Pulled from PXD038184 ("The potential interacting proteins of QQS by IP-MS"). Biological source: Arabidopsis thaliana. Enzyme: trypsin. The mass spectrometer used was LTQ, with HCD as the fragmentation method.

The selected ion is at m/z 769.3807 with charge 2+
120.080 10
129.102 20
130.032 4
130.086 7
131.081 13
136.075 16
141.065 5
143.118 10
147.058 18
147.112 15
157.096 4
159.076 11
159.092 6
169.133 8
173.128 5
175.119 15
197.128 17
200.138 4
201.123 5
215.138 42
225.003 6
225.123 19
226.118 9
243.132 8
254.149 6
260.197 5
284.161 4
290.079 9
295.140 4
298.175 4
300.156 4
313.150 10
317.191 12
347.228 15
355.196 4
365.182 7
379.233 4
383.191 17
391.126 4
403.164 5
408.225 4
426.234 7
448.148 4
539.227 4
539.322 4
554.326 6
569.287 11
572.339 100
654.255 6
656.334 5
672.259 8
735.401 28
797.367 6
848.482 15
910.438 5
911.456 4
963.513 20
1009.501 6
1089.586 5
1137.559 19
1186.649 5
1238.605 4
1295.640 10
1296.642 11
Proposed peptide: ELGTC(+71.04)DLYPQSLK
Probability correct: 90%
Formula: C67H108N16O23S
Precursor error: -1.7 ppm
Intensity explained: 71%
Observed mass: 1536.747 Da
Residues whose order the peaks leave open: E1-L2, P9-Q10
Ion assignments: 129.102: y1-H2O; 130.086: y1-NH3; 131.081: internal GT-CO; 136.075: imm. Y; 141.065: internal GT-H2O; 147.112: y1; 159.076: internal GT; 173.128: internal SL-CO; 201.123: internal SL; 215.138: a2; 225.123: b2-H2O; 226.118: internal PQ; 243.132: b2; 260.197: y2; 290.079: internal C(+71.04)D; 295.140: internal PQS-H2O; 300.156: b3; 313.150: internal PQS; 347.228: y3; 383.191: b4-H2O; 391.126: internal TC(+71.04)D; 403.164: internal C(+71.04)DL; 426.234: internal PQSL; 448.148: internal GTC(+71.04)D; 554.326: y5-H2O; 569.287: y9^2; 572.339: y5; 672.259: b6-H2O; 735.401: y6; 848.482: y7; 963.513: y8; 1137.559: y9; 1238.605: y10; 1295.640: y11; 1296.642: y11+i